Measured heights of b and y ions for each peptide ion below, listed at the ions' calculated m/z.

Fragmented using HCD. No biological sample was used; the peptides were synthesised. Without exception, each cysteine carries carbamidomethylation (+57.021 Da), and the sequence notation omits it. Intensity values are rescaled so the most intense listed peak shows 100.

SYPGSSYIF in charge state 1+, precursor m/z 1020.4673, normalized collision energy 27
251.103 4 b2
279.170 2 y2
348.155 1 b3
405.177 2 b4
442.234 1 y3
492.209 28 b5
579.241 3 b6
742.304 9 b7
770.372 100 y7
855.388 8 b8
933.435 1 y8

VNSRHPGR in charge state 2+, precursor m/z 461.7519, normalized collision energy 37
175.119 100 y1
214.119 19 b2
232.140 22 y2
233.630 8 y4++
329.193 80 y3
355.196 11 y6++
457.252 53 b4
466.252 60 y4
594.311 44 b5
748.385 19 b7

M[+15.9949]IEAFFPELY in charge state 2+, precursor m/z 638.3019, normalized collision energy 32
182.081 100 y1
261.127 25 b2
295.165 85 y2
390.169 35 b3
461.206 70 b4
521.261 24 y4
608.275 80 b5
755.343 82 b6

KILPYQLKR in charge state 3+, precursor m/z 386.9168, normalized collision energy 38
175.119 71 y1
208.653 2 y3++
242.186 8 b2
272.682 2 y4++
303.214 27 y2
354.214 11 y5++
355.270 19 b3
402.740 47 y6++
416.298 59 y3
452.323 7 b4
459.282 3 y7++
544.357 81 y4
615.386 3 b5
707.420 100 y5
804.473 89 y6
917.557 3 y7

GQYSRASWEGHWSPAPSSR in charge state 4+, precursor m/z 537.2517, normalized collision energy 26
175.119 2 y1
186.087 25 b2
223.622 30 y4++
296.646 1 b5++
307.666 5 y6++
349.183 7 y3
375.680 1 b7++
444.222 1 y8++
446.236 64 y4
511.560 3 b13+++
512.752 1 y9++
517.273 3 y5
533.241 9 b9++
541.262 4 y10++
543.911 1 b14+++
592.284 1 b5
599.941 16 b16+++
599.952 16 y16+++
605.784 3 y11++
614.326 18 y6
630.281 4 b11++
654.306 100 y17+++
698.823 5 y12++
701.358 12 y7
723.321 5 b12++
742.339 2 y13++
766.837 30 b13++
777.858 1 y14++
850.882 10 b15++
887.437 6 y8

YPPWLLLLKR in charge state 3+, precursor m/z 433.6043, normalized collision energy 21
175.119 1 y1
208.653 1 y3++
261.123 13 b2
265.195 1 y4++
303.214 1 y2
321.737 1 y5++
378.279 1 y6++
416.298 2 y3
471.318 2 y7++
519.845 100 y8++
529.382 3 y4
544.255 1 b4
568.371 21 y9++
642.466 2 y5
657.340 2 b5
755.550 4 y6
770.424 1 b6
883.508 1 b7
941.629 1 y7

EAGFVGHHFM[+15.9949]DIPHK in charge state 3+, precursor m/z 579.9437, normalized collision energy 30
147.113 32 y1
201.087 24 b2
258.108 12 b3
284.172 14 y2
381.224 48 y3
405.177 7 b4
452.223 7 y7++
494.309 22 y4
504.245 3 b5
520.753 23 y8++
589.282 21 y9++
617.793 100 y10++
667.327 79 y11++
679.303 3 b12++
740.861 16 y12++
756.371 9 y6
769.372 65 y13++
796.359 15 b14++
804.891 10 y14++
903.439 8 y7
1040.498 9 y8

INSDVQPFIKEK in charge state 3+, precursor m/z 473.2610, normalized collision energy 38
147.113 11 y1
228.134 35 b2
276.155 24 y2
315.166 4 b3
381.231 7 y6++
404.250 51 y3
430.193 15 b4
517.334 31 y4
529.262 7 b5
664.403 17 y5
761.456 100 y6
988.583 4 y8
1103.609 2 y9